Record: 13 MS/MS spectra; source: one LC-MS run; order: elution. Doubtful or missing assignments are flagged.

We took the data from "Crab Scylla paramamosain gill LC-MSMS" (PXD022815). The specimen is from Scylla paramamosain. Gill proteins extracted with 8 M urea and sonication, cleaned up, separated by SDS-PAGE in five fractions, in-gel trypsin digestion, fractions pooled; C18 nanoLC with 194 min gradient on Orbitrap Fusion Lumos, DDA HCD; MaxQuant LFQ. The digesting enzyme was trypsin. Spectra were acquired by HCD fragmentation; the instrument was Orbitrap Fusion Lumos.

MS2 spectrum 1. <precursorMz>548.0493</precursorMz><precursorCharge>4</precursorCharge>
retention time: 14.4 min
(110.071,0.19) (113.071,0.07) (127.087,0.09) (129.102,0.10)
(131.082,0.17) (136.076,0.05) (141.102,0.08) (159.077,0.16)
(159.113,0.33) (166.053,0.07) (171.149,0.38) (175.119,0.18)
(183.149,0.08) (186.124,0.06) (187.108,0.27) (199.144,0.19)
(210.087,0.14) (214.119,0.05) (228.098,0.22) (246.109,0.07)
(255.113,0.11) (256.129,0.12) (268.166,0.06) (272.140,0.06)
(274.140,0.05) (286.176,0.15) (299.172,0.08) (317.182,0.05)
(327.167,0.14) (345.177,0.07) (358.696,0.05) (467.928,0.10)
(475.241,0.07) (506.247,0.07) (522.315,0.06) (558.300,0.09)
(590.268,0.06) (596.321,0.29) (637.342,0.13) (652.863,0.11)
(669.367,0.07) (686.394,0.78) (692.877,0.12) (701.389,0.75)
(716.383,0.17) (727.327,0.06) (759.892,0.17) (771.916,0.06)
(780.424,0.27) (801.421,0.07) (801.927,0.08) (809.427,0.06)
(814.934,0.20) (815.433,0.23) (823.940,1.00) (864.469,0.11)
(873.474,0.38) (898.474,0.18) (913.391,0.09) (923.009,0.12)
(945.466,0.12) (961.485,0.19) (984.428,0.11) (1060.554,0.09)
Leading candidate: ASSVVVSGTPIHRPN[+0.9840]GQTRPK
ID confidence: secure, 99%
Competing matches: none
Protein match: Fumarylacetoacetase (O3P69_006193, A0AAW0U9E2)
Observed mass: 2188.168 Da
Ion assignments:
- y15^2, 823.940
- y6, 686.394
- y12^2, 701.389
- int(VV-28), 171.149
- y16^2, 873.474
- int(SV-28), 159.113
- y10^2, 596.321
- int(SV), 187.108
- y14^2, 780.424
- y15-17^2, 815.433
- b3-18, 228.098
- y15-18^2, 814.934
- imm(H), 110.071
- int(VV), 199.144
- y8, 898.474
- a2, 131.082
- int(PIHRPN[+0.9840]), 716.383
- b2, 159.077
- int(SVV), 286.176
- b4-18, 327.167
- int(GTP), 256.129
- y12-17^2, 692.877
- y17^2, 923.009
- y16-18^2, 864.469
- y11^2, 652.863
- y12^3, 467.928
- y1-18, 129.102
- b4, 345.177
- b3, 246.109
- int(HRPN[+0.9840]), 506.247
- y7, 801.421
- int(SVV-18), 268.166
- a4, 317.182
- int(SSV), 274.140

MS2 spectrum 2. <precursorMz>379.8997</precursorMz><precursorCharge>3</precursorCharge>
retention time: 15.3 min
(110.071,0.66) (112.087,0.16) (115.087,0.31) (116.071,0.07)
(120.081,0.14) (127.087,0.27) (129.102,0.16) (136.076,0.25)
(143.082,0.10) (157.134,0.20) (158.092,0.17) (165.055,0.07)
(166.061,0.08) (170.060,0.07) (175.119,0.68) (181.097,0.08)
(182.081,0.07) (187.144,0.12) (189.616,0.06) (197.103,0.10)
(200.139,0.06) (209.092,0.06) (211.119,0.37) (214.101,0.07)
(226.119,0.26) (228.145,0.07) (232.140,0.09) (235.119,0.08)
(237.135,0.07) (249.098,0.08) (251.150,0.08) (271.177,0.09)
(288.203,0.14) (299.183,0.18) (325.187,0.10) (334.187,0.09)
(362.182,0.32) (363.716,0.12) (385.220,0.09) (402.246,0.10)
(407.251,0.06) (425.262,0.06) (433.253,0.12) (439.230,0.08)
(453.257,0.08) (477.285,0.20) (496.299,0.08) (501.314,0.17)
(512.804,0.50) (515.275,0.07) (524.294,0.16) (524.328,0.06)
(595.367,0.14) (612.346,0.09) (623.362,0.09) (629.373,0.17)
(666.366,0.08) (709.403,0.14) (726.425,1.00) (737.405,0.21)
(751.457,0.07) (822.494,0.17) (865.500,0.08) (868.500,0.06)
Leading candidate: LAARPQVNLR
ID confidence: secure, 99%
Competing matches: none
Protein match: Fascin-like domain-containing protein (O3P69_000769, A0AAW0USL0)
Observed mass: 1136.677 Da
Ion assignments:
- y6, 726.425
- y1, 175.119
- y9^2, 512.804
- y8^2, 477.285
- a2, 157.134
- int(AAR), 299.183
- y1-17, 158.092
- y4, 501.314
- y5, 629.373
- imm(R-17), 112.087
- y6-17, 709.403
- y2, 288.203
- y7-17^2, 433.253
- y6^2, 363.716
- int(PQV), 325.187
- y3, 402.246
- y2-17, 271.177
- y5-17, 612.346
- y3-17, 385.220
- int(PQVN), 439.230
- y7-17, 865.500
- int(ARPQ), 453.257

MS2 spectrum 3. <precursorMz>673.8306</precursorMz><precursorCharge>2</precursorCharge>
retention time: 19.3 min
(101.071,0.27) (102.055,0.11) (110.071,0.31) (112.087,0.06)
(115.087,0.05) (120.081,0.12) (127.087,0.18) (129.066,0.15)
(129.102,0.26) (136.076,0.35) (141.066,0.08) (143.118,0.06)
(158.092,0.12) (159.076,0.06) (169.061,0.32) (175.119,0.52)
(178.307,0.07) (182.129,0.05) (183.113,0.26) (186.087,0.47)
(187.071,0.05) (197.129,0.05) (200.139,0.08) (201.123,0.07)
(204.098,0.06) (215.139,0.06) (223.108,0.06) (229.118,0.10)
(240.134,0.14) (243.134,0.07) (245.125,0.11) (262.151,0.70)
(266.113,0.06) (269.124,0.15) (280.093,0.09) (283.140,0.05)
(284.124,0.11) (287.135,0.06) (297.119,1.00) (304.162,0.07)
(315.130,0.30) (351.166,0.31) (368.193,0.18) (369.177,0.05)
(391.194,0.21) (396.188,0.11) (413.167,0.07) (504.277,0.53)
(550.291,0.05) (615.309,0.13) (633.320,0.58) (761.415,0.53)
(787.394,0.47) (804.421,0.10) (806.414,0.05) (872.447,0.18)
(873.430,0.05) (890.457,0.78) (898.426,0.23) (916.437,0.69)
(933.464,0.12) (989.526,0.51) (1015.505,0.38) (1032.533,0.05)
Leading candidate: EGQVEK[+43.0058]ELESR
ID confidence: favoured, 75%
Competing matches: something else, outside chance, 25%
Observed mass: 1345.647 Da
Ion assignments:
- b3-18, 297.119
- y2, 262.151
- y7-17, 916.437
- y5, 633.320
- y4, 504.277
- y1, 175.119
- y6-17, 787.394
- int(GQ), 186.087
- y8-17, 1015.505
- b2-18, 169.061
- b3, 315.130
- imm(Q), 101.071
- y3, 391.194
- y5-18, 615.309
- y1-17, 158.092
- y7, 933.464
- a1, 102.055
- y2-17, 245.125
- b4-18, 396.188
- y6, 804.421
- int(VE), 229.118
- int(VE-28), 201.123
- int(EL), 243.134
- a2, 159.076
- imm(R-17), 112.087
- int(EL-28), 215.139
- a3, 287.135
- y8, 1032.533
- b2, 187.071

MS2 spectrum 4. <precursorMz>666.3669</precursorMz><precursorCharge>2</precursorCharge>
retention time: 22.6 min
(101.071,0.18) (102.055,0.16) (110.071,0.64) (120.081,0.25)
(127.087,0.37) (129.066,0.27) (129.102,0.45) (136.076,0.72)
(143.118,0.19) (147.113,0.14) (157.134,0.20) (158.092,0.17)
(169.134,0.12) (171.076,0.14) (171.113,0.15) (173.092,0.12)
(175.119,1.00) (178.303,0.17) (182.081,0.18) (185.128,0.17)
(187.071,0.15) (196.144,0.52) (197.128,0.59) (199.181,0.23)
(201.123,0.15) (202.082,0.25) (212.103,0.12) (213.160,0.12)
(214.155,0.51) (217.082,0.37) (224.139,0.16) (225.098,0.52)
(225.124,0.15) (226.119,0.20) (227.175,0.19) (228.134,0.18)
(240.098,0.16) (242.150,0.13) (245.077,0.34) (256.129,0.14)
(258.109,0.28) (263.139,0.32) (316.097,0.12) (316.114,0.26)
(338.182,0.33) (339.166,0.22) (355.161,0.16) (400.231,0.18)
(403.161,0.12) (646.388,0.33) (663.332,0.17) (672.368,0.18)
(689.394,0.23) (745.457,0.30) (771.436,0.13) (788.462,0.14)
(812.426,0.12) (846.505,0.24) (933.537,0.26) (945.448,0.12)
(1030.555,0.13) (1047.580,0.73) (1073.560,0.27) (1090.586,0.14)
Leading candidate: unknown
Observed mass: 1330.719 Da

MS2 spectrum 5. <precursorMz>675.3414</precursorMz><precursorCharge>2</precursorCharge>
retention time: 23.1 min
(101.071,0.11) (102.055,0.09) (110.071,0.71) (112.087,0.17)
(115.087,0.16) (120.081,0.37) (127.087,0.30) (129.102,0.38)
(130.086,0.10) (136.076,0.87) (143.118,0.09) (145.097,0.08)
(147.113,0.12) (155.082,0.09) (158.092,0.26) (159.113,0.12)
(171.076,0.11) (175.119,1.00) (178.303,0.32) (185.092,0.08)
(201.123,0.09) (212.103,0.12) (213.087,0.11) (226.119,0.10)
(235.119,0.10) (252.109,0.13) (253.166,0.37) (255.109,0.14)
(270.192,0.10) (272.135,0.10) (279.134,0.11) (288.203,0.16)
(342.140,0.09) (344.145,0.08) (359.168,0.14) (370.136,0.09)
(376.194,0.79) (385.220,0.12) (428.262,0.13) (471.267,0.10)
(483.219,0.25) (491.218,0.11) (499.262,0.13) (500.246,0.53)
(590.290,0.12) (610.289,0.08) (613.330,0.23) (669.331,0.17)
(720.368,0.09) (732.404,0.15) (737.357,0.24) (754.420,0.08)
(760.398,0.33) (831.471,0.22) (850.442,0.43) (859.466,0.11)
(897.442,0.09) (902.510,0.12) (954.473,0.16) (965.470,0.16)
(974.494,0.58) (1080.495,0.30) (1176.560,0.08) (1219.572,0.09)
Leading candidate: IRDDLFVDSNR
ID confidence: secure, 99%
Competing matches: none
Protein match: Basement membrane-specific heparan sulfate proteoglycan core protein (O3P69_003490, A0AAW0UMJ9)
Observed mass: 1348.668 Da
Ion assignments:
- y1, 175.119
- y3, 376.194
- b8, 974.494
- b4, 500.246
- y7, 850.442
- imm(F), 120.081
- b2-17, 253.166
- b6, 760.398
- y9, 1080.495
- y1-17, 158.092
- b4-17, 483.219
- y6, 737.357
- b5, 613.330
- a7, 831.471
- imm(R-17), 112.087
- y8, 965.470
- a6, 732.404
- y3-17, 359.168
- b3, 385.220
- y5, 590.290
- y4, 491.218
- b7, 859.466
- y2-17, 272.135
- b2, 270.192
- y10-17, 1219.572
- y10-17^2, 610.289
- int(DDL), 344.145

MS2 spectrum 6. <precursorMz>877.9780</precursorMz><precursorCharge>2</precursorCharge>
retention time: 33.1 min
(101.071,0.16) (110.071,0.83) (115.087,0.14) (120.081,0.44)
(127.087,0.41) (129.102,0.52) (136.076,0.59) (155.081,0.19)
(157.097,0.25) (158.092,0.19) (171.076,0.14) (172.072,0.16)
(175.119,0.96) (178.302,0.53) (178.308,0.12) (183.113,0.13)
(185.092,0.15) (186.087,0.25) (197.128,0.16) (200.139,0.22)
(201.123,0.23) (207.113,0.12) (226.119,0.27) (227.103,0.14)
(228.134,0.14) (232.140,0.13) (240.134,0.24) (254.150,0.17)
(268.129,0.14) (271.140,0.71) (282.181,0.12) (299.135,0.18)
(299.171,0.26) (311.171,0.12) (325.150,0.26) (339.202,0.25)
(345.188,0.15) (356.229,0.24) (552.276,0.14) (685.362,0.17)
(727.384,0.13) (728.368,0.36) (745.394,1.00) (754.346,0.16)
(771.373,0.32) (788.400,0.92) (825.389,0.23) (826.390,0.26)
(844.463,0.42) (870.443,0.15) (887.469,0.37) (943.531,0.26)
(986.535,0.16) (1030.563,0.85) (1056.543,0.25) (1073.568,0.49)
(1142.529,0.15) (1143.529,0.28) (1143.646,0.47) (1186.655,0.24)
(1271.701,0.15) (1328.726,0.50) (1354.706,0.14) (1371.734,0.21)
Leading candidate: VGNIGQLSVVPSNSK[+43.0058]GR
ID confidence: favoured, 80%
Competing matches: something else, outside chance, 20%
Observed mass: 1753.941 Da
Ion assignments:
- y1, 175.119
- y7, 788.400
- b3, 271.140
- a2, 129.102
- y10, 1073.568
- y8, 887.469
- y7-17, 771.373
- int(IGQ), 299.171
- b2, 157.097
- y10-17, 1056.543
- y11, 1186.655
- y13, 1371.734
- y1-17, 158.092
- int(PSN), 299.135
- imm(Q), 101.071
- y9, 986.535
- y8-17, 870.443
- b6-17, 552.276
- y13-17, 1354.706
- y2, 232.140

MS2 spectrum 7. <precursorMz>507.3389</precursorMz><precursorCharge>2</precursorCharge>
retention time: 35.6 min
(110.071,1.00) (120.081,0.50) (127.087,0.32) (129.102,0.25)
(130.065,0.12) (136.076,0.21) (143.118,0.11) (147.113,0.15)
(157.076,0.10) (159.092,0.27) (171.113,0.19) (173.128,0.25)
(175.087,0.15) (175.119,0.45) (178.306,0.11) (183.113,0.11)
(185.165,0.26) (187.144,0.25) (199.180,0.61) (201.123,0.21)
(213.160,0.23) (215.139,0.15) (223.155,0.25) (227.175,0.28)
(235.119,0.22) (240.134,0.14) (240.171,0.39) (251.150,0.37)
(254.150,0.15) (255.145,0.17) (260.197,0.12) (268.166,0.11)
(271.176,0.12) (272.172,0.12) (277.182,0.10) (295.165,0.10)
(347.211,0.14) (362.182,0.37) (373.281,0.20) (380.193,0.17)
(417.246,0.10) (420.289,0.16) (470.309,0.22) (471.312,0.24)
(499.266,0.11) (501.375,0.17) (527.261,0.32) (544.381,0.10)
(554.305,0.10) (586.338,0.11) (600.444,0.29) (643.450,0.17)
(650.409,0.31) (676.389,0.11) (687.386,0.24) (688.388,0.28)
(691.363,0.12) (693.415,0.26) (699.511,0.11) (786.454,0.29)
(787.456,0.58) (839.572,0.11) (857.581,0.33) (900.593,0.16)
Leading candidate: IGTVVK[+43.0058]LLK
ID confidence: uncertain, 40%
Competing matches: something else, uncertain, 60%
Observed mass: 1012.663 Da
Ion assignments:
- y1-18, 129.102
- y3, 373.281
- b2, 171.113
- y5, 643.450
- y8, 900.593
- y1, 147.113
- b3-18, 254.150
- y2, 260.197
- a2, 143.118
- y4, 544.381

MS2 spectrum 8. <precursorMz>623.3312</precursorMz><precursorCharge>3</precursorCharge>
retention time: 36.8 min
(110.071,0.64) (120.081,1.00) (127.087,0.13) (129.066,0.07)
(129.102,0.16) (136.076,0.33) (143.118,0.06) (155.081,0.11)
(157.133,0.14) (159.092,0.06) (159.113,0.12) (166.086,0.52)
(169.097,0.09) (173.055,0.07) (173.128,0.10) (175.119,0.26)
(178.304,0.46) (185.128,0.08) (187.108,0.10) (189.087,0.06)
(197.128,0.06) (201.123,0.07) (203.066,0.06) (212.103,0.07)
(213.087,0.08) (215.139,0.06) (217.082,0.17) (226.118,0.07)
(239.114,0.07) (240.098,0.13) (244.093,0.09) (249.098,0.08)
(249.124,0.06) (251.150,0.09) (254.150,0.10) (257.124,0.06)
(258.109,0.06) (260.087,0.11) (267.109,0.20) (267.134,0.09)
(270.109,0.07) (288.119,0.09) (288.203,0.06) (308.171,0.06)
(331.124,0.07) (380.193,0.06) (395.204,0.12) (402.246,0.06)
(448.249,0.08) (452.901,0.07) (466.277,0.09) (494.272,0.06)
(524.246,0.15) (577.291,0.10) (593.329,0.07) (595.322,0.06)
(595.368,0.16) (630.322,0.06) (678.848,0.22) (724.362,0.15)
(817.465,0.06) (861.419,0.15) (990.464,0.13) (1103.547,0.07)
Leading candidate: QIRPGGRPSIDGDAMGLK
ID confidence: uncertain, 60%
Competing matches: something else, uncertain, 40%
Observed mass: 1866.972 Da
Ion assignments:
- y1-18, 129.102
- y3^2, 159.113
- y11, 1103.547
- y12^2, 630.322

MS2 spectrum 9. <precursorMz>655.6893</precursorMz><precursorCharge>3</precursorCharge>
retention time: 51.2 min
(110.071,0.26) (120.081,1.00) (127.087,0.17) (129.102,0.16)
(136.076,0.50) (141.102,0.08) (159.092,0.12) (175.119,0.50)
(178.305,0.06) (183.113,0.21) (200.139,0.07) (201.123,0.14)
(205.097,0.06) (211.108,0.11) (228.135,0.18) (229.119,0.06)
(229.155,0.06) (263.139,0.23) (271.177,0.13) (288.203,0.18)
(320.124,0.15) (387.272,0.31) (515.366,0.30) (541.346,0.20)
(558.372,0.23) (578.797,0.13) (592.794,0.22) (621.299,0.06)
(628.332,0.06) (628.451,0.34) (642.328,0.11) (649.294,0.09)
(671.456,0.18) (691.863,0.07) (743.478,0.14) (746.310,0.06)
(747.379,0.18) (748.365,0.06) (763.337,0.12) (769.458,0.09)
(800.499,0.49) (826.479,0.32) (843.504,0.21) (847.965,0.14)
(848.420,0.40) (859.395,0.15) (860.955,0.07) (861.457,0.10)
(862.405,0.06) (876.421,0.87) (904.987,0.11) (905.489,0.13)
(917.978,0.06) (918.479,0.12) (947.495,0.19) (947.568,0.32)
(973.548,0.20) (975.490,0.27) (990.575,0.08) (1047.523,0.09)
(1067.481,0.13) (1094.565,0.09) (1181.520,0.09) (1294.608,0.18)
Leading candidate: LNTFRDEVFGDIK[+43.0058]VLR
ID confidence: probable, 90%
Competing matches: none
Protein match: Laminin subunit gamma-1 (O3P69_006102, A0AAW0U5X4)
Observed mass: 1964.046 Da
Ion assignments:
- imm(F), 120.081
- b7, 876.421
- y1, 175.119
- y7-17, 826.479
- y3, 387.272
- b8, 975.490
- y4, 558.372
- y7, 843.504
- y8-17, 973.548
- y4-17, 541.346
- a8, 947.495
- b6, 747.379
- y2, 288.203
- y5, 671.456
- b2, 228.135
- b11, 1294.608
- int(FGD), 320.124
- b7-17, 859.395
- int(EV-28), 201.123
- y2-17, 271.177
- y15-17^2 M+1, 918.479
- b2-17, 211.108
- y14-17^2 M+1, 861.457
- y6-17, 769.458
- y8, 990.575
- a2, 200.139
- y14-17^2, 860.955
- int(EV), 229.119
- y15-17^2, 917.978
- int(FG), 205.097

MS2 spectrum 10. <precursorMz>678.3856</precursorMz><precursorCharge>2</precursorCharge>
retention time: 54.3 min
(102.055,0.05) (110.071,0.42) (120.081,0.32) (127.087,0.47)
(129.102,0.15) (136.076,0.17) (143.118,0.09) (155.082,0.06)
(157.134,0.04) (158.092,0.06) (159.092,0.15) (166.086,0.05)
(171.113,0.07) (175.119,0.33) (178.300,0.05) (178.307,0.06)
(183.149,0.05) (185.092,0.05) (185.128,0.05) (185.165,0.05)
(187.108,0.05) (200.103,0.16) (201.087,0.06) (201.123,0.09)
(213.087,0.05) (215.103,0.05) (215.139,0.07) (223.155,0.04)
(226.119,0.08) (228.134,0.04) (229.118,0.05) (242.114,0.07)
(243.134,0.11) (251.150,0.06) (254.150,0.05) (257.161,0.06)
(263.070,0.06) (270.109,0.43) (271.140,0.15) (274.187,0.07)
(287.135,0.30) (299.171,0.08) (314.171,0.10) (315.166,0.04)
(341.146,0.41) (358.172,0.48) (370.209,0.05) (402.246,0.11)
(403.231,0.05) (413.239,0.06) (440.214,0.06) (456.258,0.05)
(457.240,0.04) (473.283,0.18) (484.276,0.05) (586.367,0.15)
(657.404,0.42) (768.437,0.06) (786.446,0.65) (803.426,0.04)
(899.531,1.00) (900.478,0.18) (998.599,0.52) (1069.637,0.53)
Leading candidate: DK[+43.0058]AVIEAIAGAVR
ID confidence: favoured, 70%
Competing matches: [+43.0058]-DKAVIEAIAGAVR, outside chance, 15%
Protein match: Formimidoyltransferase-cyclodeaminase (O3P69_009596, A0AAW0SUM1)
Observed mass: 1354.757 Da
Ion assignments (best match):
- y9, 899.531
- y8, 786.446
- y11, 1069.637
- y10, 998.599
- b3, 358.172
- b2-17, 270.109
- y7, 657.404
- b3-17, 341.146
- y1, 175.119
- b2, 287.135
- y5, 473.283
- int(AGA), 200.103
- y6, 586.367
- int(IE), 243.134
- y4, 402.246
- int(IEA), 314.171
- int(AV-28), 143.118
- int(AGAV), 299.171
- int(AV), 171.113
- int(IE-28), 215.139
- y2, 274.187
- int(AVIE), 413.239
- y8-18, 768.437
- y1-17, 158.092
- y2-17, 257.161
- int(EA), 201.087
- b4-17, 440.214
- int(AI), 185.128
- imm(E), 102.055
- y5-17, 456.258
- int(AI-28), 157.134
- int(GAV), 228.134
- b4, 457.240

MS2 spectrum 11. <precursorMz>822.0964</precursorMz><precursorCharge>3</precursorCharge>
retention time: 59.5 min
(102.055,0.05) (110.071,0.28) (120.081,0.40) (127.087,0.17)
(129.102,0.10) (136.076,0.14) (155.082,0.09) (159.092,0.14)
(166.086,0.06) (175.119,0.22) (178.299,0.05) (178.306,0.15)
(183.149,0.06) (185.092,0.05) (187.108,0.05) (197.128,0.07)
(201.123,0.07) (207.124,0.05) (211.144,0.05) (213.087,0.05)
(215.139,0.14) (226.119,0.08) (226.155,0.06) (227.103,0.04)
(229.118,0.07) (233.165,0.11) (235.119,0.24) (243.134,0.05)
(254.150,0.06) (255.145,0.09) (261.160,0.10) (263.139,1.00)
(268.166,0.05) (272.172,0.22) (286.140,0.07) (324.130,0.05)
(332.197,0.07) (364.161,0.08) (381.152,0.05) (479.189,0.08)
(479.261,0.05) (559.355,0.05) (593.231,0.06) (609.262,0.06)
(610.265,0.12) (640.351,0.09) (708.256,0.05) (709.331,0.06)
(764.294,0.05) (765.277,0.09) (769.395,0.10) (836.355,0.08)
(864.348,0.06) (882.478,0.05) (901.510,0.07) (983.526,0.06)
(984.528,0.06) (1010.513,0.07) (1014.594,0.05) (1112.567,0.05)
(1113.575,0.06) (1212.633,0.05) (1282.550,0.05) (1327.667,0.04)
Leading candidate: ELPGVGSVVEGLDVETLESALGHR at M+1
ID confidence: probable, 90%
Competing matches: none
Protein match: Signal recognition particle subunit SRP72 (O3P69_008856, A0AAW0TQE7)
Observed mass: 2463.267 Da (M+1 peak)
Ion assignments:
- imm(H), 110.071
- y1, 175.119
- a2, 215.139
- y7, 769.395
- y6, 640.351
- y10 M+1, 1113.575
- y9 M+1, 984.528
- y9, 983.526
- b2, 243.134
- y8, 882.478
- a1, 102.055
- y10, 1112.567

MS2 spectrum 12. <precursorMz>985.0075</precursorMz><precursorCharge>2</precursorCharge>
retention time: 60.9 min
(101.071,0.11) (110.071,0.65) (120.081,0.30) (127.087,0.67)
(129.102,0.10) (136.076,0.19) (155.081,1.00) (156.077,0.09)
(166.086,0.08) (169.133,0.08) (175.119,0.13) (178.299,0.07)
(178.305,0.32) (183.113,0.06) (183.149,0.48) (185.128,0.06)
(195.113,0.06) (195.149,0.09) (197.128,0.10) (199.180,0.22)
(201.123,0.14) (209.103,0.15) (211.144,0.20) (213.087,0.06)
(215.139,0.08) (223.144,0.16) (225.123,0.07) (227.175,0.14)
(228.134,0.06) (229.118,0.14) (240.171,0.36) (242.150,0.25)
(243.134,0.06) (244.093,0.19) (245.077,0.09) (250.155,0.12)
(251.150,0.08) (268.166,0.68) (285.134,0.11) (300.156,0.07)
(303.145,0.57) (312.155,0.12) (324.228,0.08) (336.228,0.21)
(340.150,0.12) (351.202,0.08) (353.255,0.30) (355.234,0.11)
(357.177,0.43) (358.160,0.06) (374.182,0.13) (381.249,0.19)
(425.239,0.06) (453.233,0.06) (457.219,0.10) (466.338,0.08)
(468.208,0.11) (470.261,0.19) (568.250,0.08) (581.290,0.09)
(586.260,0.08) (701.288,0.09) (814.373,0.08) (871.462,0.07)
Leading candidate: GPILLQDIQLLDEM[+15.9949]AHF
ID confidence: outside chance, 35%
Competing matches: something else, favoured, 65%
Observed mass: 1968.000 Da
Ion assignments:
- b2, 155.081
- b3, 268.166
- a2, 127.087
- imm(H), 110.071
- y2, 303.145
- int(PI-28), 183.149
- int(LQD), 357.177
- a3, 240.171
- imm(F), 120.081
- a4, 353.255
- int(LQ), 242.150
- int(IL-28), 199.180
- int(PI), 211.144
- b4, 381.249
- int(LLQD), 470.261
- int(QD), 244.093
- int(AH), 209.103
- int(DI), 229.118
- int(IL), 227.175
- int(DI-28), 201.123
- y3, 374.182
- b3-18, 250.155
- int(LDE-18), 340.150
- imm(Q), 101.071
- y2-18, 285.134
- int(LLQ), 355.234
- y4-64, 457.219
- y6-64, 701.288
- int(DE), 245.077
- y5-64, 586.260
- int(PIL), 324.228
- y1, 166.086
- y7-64, 814.373
- int(LDE), 358.160

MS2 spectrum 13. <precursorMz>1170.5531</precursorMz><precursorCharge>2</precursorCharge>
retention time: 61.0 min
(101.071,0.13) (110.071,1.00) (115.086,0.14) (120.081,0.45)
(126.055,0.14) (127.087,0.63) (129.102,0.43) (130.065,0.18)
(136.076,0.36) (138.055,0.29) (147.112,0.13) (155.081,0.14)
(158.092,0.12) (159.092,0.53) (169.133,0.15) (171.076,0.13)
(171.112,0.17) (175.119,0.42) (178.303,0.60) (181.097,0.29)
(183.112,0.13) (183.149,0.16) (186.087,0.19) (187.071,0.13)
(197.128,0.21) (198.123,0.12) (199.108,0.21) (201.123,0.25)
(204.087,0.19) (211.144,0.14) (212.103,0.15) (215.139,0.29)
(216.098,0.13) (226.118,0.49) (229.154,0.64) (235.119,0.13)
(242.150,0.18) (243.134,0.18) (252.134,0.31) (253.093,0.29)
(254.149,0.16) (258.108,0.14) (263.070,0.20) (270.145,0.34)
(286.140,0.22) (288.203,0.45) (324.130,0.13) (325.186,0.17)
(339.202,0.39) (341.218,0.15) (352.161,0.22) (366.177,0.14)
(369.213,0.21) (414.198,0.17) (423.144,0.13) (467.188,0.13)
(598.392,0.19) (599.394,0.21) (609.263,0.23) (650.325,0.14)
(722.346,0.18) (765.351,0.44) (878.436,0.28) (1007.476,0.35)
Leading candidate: ANLDVHDIWQSGEVDM[+15.9949]WVPL
ID confidence: favoured, 80%
Competing matches: something else, outside chance, 20%
Observed mass: 2339.092 Da
Ion assignments:
- imm(H), 110.071
- y2, 229.154
- imm(W), 159.092
- b7, 765.351
- b8, 878.436
- int(GEV), 286.140
- int(DVH), 352.161
- b2, 186.087
- b4, 414.198
- y2-18, 211.144
- b6, 650.325
- int(HDI), 366.177
- int(DVHD), 467.188
- imm(Q), 101.071
- a2, 158.092